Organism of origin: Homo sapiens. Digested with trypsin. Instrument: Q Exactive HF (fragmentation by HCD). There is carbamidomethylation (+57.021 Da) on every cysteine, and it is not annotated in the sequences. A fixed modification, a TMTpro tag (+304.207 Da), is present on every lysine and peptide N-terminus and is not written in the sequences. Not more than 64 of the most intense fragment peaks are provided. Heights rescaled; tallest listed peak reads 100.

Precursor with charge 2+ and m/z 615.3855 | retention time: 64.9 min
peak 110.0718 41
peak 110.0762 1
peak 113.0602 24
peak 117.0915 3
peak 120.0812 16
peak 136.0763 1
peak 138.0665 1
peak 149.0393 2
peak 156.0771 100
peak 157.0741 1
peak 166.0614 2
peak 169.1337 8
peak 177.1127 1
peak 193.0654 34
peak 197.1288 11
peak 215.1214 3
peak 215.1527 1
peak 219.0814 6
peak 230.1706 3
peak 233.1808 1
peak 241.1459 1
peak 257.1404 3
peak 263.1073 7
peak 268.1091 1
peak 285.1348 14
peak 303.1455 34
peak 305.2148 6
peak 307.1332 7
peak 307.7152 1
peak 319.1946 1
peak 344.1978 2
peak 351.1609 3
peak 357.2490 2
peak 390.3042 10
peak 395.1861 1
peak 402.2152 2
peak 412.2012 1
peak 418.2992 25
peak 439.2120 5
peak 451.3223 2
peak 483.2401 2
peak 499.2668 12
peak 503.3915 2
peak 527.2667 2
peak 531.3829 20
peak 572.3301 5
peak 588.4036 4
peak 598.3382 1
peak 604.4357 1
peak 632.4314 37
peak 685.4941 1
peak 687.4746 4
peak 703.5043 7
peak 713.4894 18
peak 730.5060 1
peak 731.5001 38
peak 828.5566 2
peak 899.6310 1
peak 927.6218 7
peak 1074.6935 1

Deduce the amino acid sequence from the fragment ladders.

Precursor: m/z 615.3855; charge: 2+; neutral mass: 1228.756 Da.

y ladder as read from the C-terminus, with water plus a proton (19.018) as the base:
y1 156.0771: +137.0593 = H
y2 303.1455: +147.0684 = F
y3 402.2152: +99.0697 = V
y4 499.2668: +97.0516 = P
y5 598.3382: +99.0714 = V
From the final y ion to the whole peptide (MH+): 631.43 = a gap that this step does not resolve

Series: b; read from: N-terminus; start: a proton (1.007):
b1 418.2992: +417.2919 = L/I with the terminal +304.21
b2 531.3829: +113.0837 = L/I
b3 632.4314: +101.0485 = T
b4 731.5001: +99.0687 = V
b5 828.5566: +97.0565 = P
b6 927.6218: +99.0652 = V
b7 1074.6935: +147.0717 = F
Going from the last b ion to the whole peptide (MH+ minus water): 137.06 = H

Record: peptide IITVPVFH, matched; mass 1228.750 Da, calculated. The masses do not tell L from I, so that choice is not read from the ladders.

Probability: 0.99
Fragment assignments: {"156.0771": "y1", "110.0718": "imm(H)", "731.5001": "b4", "632.4314": "b3", "303.1455": "y2", "418.2992": "b1", "531.3829": "b2", "713.4894": "b4-H2O", "120.0812": "imm(F)", "285.1348": "y2-H2O", "499.2668": "y4", "197.1288": "internal-VP", "390.3042": "a1", "169.1337": "internal-VP-CO", "927.6218": "b6", "703.5043": "a4", "305.2148": "cleaved tag", "344.1978": "internal-PVF", "828.5566": "b5", "402.2152": "y3", "503.3915": "a2", "899.6310": "a6", "598.3382": "y5", "138.0665": "y1-H2O", "604.4357": "a3", "1074.6935": "b7"}